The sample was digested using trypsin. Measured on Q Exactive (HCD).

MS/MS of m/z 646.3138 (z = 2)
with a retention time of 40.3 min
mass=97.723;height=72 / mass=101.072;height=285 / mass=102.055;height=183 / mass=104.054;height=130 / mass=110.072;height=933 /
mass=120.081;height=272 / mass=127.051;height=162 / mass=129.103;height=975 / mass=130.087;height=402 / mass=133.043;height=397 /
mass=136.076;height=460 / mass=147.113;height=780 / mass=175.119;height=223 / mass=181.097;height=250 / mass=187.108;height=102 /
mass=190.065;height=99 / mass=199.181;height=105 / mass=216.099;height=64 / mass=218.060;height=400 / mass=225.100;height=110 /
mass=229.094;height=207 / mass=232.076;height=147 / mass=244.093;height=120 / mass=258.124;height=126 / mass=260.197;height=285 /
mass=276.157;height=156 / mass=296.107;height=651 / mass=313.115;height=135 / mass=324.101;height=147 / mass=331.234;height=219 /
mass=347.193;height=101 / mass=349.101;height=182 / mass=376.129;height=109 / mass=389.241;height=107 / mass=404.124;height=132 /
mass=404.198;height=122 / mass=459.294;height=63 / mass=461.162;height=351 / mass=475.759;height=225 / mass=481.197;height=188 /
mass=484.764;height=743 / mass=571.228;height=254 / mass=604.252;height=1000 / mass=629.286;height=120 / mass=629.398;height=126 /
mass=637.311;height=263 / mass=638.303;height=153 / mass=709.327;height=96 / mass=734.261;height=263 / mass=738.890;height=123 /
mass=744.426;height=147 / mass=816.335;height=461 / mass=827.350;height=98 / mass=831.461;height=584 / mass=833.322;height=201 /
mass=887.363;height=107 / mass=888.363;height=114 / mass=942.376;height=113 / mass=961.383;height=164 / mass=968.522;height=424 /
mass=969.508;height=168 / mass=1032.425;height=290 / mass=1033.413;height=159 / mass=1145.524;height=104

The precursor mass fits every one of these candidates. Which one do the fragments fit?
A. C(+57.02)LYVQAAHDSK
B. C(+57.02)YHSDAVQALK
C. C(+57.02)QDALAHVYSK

(B)

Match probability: 99%
Fragment annotation:
ion	m/z
y1	147.113
y2	260.197
y3	331.234
y4	459.294
y6	629.398
y7	744.426
y8	831.461
y9	968.522
y9++	484.764
b2	324.101
b3	461.162
b6	734.261
b7	833.322
b8	961.383
b8++	481.197
b9	1032.425
y1-H2O	129.103
y1-NH3	130.087
y9-H2O++	475.759
a1	133.043
a2	296.107
prec-H2O++	637.311
internal HS	225.100
immonium Q	101.072
immonium H	110.072
immonium Y	136.076